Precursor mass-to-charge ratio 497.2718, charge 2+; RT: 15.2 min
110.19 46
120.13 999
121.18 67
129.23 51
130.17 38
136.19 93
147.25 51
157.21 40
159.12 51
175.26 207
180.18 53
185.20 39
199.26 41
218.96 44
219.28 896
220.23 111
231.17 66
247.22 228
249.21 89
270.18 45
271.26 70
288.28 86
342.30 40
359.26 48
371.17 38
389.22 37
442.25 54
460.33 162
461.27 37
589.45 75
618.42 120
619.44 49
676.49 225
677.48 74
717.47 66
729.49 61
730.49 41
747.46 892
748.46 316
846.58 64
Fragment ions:
157.21 → y1-18
175.26 → y1
219.28 → a2
247.22 → b2
270.18 → y2-18
271.26 → y2-17
288.28 → y2
342.30 → y3-17
359.26 → y3
460.33 → y4
461.27 → y4 M+1
589.45 → y5
676.49 → y6
677.48 → y6 M+1
729.49 → y7-18
747.46 → y7
748.46 → y7 M+1
846.58 → y8
Proposed peptide: FVASETALR 99%
Mass error: -0.0 ppm
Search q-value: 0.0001
Protein: Short/branched chain specific acyl-CoA dehydrogenase, mitochondrial (409712, A0A7M7R3X8)
Residues: 353-361
Organism: Apis mellifera
Precursor neutral mass: 992.529 Da
Order taken from the database: none

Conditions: Sample origin: Apis mellifera. The sample: material: hemocytes; extract: cell-surface tryptic shaving peptides. Proteins were proteolysed with trypsin. Fragment spectra were generated by HCD and measured on Orbitrap Exploris 240. Fragment masses are of low resolution, good to about 0.5 m/z.